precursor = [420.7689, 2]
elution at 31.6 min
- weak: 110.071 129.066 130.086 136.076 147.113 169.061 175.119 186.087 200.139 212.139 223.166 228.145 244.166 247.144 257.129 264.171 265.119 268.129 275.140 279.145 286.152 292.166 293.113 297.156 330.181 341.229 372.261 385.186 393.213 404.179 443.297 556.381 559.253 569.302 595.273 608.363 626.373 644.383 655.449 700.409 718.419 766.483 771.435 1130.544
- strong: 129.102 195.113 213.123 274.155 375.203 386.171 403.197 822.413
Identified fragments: y1+ +K 147.113, y2+ +P 244.166, y3+ +K 372.261, y4+ +A 443.297, y5+ +L 556.381, y6+ +V 655.449, b2+ +GQ 186.087, y1-H2O+ 129.102, y1-NH3+ 130.086, y7-NH3+ 766.483, b2-NH3+ 169.061, b3-NH3+ 268.129
Putative peptide: GQVLAKPK [0.90]
Molecular formula: C38H69N11O10 | Bond coverage: 6 of 7 | Observed mass: 839.523 Da | Order taken from the database: G1-Q2

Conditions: The proteins were cleaved with trypsin. Acquisition instrument: Orbitrap Exploris 480.